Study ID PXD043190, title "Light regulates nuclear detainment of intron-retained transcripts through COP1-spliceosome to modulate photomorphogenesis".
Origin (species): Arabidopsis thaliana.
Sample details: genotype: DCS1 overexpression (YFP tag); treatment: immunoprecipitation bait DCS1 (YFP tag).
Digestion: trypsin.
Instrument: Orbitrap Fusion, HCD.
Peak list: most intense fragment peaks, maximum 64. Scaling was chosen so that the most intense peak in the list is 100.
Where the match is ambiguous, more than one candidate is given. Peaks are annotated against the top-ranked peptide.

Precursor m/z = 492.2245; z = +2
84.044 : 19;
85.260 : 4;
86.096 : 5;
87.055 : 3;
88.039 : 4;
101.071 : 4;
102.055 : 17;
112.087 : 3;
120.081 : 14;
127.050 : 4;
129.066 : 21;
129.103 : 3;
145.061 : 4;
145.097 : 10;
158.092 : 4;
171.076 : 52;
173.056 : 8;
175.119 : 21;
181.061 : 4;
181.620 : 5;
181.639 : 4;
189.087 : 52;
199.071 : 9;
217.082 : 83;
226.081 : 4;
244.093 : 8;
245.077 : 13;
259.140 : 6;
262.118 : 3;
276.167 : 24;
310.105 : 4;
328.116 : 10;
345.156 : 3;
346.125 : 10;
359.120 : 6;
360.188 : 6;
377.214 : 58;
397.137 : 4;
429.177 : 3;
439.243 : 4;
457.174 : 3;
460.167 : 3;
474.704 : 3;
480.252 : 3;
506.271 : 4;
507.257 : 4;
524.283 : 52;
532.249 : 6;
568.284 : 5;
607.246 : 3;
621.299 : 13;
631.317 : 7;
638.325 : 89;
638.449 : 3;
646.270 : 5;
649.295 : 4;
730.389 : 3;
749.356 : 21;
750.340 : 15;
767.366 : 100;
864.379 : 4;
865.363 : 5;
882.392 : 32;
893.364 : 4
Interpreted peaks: 175.119: y1 | 276.167: y2 | 377.214: y3 | 524.283: y4 | 638.325: y5 | 767.366: y6 | 882.392: y7 | 217.082: b2 | 346.125: b3 | 460.167: b4 | 158.092: y1-NH3 | 259.140: y2-NH3 | 360.188: y3-NH3 | 506.271: y4-H2O | 507.257: y4-NH3 | 621.299: y5-NH3 | 749.356: y6-H2O | 750.340: y6-NH3 | 864.379: y7-H2O | 865.363: y7-NH3 | 199.071: b2-H2O | 328.116: b3-H2O | 189.087: a2 | 226.081: int(EN-H2O) | 244.093: int(EN) | 245.077: int(DE) | 262.118: int(NF) | 359.120: int(DEN) | 84.044: E-H2O immonium | 87.055: N immonium | 88.039: D immonium | 102.055: E immonium | 112.087: R-NH3 immonium | 120.081: F immonium
Interpretation: TDENFTTR - 99%
PTMs: none
Elemental formula: C40H62N12O17
Calculated monoisotopic mass: 982.4356 Da
Mass error: -1.2 ppm
Bonds covered: 7 of 7
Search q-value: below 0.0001
Protein: Photosystem I assembly protein Ycf4 (ycf4, P56788)
Protein positions: 157-164
Organism: Arabidopsis thaliana